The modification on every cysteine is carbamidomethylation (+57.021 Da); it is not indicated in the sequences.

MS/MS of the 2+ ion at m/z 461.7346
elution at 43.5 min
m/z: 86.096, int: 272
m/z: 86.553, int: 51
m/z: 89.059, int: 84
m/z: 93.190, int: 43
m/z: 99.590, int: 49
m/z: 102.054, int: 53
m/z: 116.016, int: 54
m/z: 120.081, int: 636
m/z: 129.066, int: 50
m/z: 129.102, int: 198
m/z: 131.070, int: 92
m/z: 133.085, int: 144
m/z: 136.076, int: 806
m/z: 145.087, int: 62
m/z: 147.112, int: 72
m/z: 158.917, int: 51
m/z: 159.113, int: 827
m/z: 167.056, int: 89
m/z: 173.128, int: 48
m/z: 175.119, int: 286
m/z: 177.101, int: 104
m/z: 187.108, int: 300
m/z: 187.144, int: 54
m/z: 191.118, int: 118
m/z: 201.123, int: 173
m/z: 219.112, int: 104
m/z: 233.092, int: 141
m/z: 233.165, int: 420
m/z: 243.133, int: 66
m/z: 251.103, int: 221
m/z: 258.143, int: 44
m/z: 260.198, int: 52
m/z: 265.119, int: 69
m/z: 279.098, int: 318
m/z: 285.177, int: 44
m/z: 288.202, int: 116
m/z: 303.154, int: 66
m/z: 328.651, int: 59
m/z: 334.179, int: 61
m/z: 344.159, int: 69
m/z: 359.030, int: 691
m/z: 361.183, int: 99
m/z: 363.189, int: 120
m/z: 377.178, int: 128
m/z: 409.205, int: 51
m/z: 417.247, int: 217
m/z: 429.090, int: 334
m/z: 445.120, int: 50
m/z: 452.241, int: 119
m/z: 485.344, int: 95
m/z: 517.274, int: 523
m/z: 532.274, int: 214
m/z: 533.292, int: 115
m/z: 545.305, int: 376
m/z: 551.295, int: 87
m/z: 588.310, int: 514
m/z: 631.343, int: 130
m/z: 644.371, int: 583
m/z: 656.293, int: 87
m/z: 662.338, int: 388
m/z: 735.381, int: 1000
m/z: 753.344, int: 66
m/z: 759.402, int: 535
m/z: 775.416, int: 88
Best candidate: YDVQELR
Match probability: 0.99
Modifications: none
Formula: C40H63N11O14
Error: -1.0 ppm
Backbone bonds with an ion: 6 of 6
Organism: Homo sapiens
Termini: one end was not made by the enzyme
Peak assignments: imm Y = 136.08; y5 = 644.37; y6 = 759.40; y4 = 545.31; b2 = 279.10; y1 = 175.12; imm L/I = 86.10; a2 = 251.10; y3 = 417.25; y2 = 288.20; imm E = 102.05

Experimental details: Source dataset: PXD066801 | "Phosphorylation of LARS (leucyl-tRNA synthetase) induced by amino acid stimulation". Source organism: Homo sapiens. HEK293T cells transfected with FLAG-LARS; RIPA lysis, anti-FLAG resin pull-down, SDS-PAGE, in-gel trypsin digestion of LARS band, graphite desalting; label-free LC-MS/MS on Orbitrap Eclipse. Experimental condition: strain: HEK293T; material: cells; genotype: overexpression of FLAG-tagged LARS; extract: anti-FLAG affinity purification, in-gel digest of LARS band. Proteolysis was carried out with trypsin. Run on Orbitrap Eclipse.